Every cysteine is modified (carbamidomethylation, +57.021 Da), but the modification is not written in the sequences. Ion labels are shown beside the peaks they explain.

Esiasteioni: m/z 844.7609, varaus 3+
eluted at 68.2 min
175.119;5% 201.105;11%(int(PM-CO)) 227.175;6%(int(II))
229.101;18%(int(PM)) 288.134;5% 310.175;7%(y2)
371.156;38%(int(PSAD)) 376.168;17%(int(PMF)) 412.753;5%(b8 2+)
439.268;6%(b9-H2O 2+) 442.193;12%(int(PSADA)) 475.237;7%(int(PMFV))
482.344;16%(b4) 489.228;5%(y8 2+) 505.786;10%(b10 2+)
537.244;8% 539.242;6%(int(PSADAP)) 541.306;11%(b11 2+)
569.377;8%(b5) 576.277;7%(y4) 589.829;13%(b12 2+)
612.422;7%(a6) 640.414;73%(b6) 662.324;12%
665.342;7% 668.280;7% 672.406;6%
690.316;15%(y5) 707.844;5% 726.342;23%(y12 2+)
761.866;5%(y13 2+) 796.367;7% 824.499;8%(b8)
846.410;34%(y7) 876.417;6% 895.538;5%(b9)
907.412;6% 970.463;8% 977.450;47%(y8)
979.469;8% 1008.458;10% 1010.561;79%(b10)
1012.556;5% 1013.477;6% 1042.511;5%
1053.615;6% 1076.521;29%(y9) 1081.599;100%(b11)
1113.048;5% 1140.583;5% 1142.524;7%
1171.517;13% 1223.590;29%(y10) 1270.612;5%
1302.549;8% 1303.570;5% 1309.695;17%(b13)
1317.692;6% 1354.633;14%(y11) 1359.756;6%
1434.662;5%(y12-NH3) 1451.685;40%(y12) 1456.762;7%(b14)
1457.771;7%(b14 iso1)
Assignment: RVIISAPSADAPMFVMGVNHEKY
Estimated probability: 99%
Theoretical neutral mass: 2531.2665 Da
Intensity explained: 80%
Species: Homo sapiens
Residues the ladder does not order: R1-I4, P7-S8, G17-V18, H20-E21, K22-Y23

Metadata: Source organism: Homo sapiens. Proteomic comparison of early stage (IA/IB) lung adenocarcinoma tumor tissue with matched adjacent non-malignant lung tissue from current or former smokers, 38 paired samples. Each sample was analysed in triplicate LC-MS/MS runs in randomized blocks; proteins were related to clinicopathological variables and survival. Experimental condition: material: lung tissue; clinical group: lung adenocarcinoma tumor; method: nanoLC-MS/MS, Q Exactive Plus, data-dependent, label-free. Dissociation method: HCD.